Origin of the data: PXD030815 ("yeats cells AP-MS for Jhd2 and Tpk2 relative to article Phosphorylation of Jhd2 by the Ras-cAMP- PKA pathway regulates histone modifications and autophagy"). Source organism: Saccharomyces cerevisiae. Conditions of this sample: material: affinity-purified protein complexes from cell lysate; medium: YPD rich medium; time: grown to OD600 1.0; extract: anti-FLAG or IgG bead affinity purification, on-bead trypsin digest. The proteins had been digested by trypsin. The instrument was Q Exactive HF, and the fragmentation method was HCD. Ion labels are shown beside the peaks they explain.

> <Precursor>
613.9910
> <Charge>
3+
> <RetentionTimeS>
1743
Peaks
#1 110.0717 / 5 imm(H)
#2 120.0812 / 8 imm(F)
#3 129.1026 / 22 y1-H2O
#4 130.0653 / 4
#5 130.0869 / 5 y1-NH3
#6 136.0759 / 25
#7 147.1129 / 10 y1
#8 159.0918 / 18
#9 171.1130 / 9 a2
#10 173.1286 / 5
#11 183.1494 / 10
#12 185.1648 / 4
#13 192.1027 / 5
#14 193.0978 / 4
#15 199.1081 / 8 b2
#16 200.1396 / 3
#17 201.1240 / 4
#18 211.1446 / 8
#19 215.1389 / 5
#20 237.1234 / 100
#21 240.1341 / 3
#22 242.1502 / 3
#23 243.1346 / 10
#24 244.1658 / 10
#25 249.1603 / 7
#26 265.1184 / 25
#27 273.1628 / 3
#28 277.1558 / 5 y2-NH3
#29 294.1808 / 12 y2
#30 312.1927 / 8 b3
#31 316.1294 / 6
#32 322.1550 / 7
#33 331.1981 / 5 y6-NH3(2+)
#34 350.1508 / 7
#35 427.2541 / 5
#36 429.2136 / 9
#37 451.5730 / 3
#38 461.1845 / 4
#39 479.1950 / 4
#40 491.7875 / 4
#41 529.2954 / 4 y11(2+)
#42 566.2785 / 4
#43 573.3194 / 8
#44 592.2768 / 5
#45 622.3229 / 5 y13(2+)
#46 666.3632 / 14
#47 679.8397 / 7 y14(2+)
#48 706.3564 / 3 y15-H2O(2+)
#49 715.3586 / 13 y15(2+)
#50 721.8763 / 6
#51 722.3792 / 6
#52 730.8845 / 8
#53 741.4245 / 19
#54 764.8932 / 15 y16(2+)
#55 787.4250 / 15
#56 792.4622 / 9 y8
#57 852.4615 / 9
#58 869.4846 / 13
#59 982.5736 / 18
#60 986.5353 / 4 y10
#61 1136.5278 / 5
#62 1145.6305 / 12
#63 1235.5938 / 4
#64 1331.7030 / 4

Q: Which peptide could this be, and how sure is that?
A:
1. TPIVADADAGHGGLTAVFK (99%)

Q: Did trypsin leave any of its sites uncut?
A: Missed sites: 0.

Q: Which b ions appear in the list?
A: b2 and b3.

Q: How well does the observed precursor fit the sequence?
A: The calculated m/z is 613.9915, so the error is -0.8 ppm.